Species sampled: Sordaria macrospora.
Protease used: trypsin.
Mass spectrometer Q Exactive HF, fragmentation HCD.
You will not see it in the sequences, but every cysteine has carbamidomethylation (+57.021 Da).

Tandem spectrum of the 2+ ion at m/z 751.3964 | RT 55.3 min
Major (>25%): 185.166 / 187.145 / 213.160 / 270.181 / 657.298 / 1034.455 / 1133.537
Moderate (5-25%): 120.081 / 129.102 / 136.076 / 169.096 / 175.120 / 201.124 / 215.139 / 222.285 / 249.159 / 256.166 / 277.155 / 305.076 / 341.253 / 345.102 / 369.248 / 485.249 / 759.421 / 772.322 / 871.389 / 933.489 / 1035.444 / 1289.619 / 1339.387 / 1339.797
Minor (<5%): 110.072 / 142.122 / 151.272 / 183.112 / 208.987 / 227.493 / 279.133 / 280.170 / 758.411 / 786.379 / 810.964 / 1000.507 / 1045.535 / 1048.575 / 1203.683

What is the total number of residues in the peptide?
A total of 13 residues.

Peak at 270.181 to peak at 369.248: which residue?
Between the peaks lies a gap of 99.067, matching valine (V), for which the residue mass is 99.068.

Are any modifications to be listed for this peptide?
Modifications to report: none.

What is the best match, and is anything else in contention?
IVGVVYVDGDFYR
Estimated confidence: probable, 90%

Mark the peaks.
120.08 is Imm-F; 136.08 is Imm-Y; 175.12 is y1; 185.17 is a2; 213.16 is b2; 256.17 is VGV internal; 270.18 is b3; 341.25 is a4; 369.25 is b4; 485.25 is y3; 657.30 is y5; 772.32 is y6; 871.39 is y7; 1034.46 is y8; 1133.54 is y9; 1289.62 is y11

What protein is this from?
N-acetyltransferase domain-containing protein (SMACR_08486, A0A8S9A124), residues 118 to 130.

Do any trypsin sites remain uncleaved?
No, none.

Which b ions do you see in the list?
b2, b3 and b4.